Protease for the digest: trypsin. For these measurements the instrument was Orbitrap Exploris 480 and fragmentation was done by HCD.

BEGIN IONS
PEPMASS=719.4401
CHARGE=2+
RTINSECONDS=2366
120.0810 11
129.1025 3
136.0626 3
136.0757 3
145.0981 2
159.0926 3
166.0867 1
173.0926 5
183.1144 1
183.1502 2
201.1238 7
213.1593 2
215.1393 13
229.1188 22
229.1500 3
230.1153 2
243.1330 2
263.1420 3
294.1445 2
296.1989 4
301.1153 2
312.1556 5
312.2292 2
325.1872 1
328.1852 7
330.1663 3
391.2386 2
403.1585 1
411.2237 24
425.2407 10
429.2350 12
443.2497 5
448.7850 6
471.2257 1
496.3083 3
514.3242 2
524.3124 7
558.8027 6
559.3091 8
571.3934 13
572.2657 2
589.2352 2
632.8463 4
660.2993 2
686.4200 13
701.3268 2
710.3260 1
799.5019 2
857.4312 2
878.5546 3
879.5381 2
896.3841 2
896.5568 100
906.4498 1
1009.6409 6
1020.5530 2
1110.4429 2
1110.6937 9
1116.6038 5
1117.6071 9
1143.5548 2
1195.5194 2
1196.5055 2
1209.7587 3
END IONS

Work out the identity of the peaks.
y5 (571.3934); y6 (686.4200); y7 (799.5019); y8 (896.5568); y8 2+ (448.7850); y9 (1009.6409); y10 (1110.6937); y11 (1209.7587); b2 (229.1188); b3 (328.1852); b4 (429.2350); y8-NH3 (879.5381); b4-H2O (411.2237); b5-H2O (524.3124); b10-NH3 (1020.5530); a2 (201.1238); int TI (215.1393); int EVT-H2O (312.1556); int EVT (330.1663); int EVTI (443.2497)

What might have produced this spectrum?
VEVTIPIN[+0.9840]GIILR
Match confidence: 90%
Runners-up: VEVTIPLN[+0.9840]GIILR - 10%

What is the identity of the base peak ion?
That peak, m/z 896.5568, is y8: the last 8 residues (PINGIILR), charge 1+.